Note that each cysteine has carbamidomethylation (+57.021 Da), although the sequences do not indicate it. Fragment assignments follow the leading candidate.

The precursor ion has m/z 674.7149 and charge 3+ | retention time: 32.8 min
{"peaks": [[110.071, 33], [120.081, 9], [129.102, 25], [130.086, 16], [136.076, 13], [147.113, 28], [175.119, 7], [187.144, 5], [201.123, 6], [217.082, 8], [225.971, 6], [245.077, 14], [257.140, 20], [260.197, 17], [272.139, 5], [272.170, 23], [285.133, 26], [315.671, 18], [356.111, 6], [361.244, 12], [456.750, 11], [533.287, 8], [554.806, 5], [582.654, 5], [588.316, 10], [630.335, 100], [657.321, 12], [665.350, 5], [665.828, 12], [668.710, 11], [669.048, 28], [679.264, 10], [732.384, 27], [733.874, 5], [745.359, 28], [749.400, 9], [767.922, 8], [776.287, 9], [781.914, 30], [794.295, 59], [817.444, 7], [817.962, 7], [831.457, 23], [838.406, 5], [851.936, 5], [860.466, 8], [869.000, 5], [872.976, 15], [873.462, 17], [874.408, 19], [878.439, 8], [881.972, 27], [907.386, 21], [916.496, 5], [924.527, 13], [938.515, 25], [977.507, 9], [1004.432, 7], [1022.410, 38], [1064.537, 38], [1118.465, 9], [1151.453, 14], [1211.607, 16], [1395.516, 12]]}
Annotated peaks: 147.113 = y1 +K; 260.197 = y2 +L; 361.244 = y3 +T; 272.139 = b2 +RD; 456.750 = b7 2+; 554.806 = b9 2+ +PV; 732.384 = b13 2+; 781.914 = b14 2+ +V; 831.457 = b15 2+ +V; 881.972 = b16 2+ +T; 938.515 = b17 2+ +L; 129.102 = y1-H2O; 130.086 = y1-NH3; 924.527 = y17-H2O 2+; 872.976 = b16-H2O 2+; 873.462 = b16-NH3 2+; 668.710 = parent-H2O 3+; 669.048 = parent-NH3 3+
Leading candidate: RDLEIERPVPGSNVVTLK [0.90]
PTMs: none
Formula: C88H152N26O28
Cleavages seen: 8 of 17
Neutral mass: 2021.123 Da
Looks chimeric with: ERDYDDIDEEDPFNPR/3 at m/z 675.62, with 175.119 = y1; 272.170 = y2; 630.335 = y5; 679.264 = b5; 745.359 = y6; 794.295 = b6; 874.408 = y7; 1022.410 = b8; 1151.453 = b9; 1395.516 = b11

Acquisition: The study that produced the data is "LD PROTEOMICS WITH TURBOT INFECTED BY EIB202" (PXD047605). The analysed material came from Scophthalmus maximus. Recorded for this sample: material: liver lipid droplets; time: 48 hours post-injection; treatment: PBS injection (control). The digestion used trypsin. The instrument was Q Exactive HF, and the fragmentation method was HCD.